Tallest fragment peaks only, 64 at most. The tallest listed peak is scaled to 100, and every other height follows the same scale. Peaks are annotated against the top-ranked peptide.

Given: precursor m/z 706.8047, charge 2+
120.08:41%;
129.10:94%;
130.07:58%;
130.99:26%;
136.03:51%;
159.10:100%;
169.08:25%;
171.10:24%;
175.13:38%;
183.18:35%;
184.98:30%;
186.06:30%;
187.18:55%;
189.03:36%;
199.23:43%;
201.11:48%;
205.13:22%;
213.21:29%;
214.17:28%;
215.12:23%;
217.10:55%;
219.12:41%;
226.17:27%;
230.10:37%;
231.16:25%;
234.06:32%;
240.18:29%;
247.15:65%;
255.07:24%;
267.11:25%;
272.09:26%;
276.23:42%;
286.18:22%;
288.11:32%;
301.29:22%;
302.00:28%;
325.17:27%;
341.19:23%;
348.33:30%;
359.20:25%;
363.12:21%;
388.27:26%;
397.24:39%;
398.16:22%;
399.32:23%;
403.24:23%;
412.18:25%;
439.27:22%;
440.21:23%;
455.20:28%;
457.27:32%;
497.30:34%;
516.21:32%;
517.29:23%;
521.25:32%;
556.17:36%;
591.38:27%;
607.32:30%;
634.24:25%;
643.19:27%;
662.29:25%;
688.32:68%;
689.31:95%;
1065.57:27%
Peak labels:
y2 +SK	234.06
y3 +Y	397.24
y5 +FV	643.19
y9	1065.57
b2 +MD	247.15
b3 +T	348.33
b6 +DGS	607.32
y1-H2O	129.10
a2	219.12
imm(F)	120.08
imm(Y)	136.03
First choice: MDTDGSYFVYSK (high)
PTMs: none
Monoisotopic mass: 1411.5966 Da
Share of listed intensity explained: 21%
Backbone bonds with an ion: 6 of 11
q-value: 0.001
Neutral mass: 1411.595 Da
Cleavage: one end was not made by the enzyme

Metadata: Taxon: Mus musculus. Experimental condition: strain: JM8 embryonic stem cells; material: nuclear extract; treatment: anti-FLAG immunoprecipitation; extract: anti-FLAG pull-down, on-bead tryptic digest. The peptides come from proteins digested with trypsin. The fragmentation method was HCD, and the measurements were made on LTQ Orbitrap. Fragment tolerance: 0.5 m/z.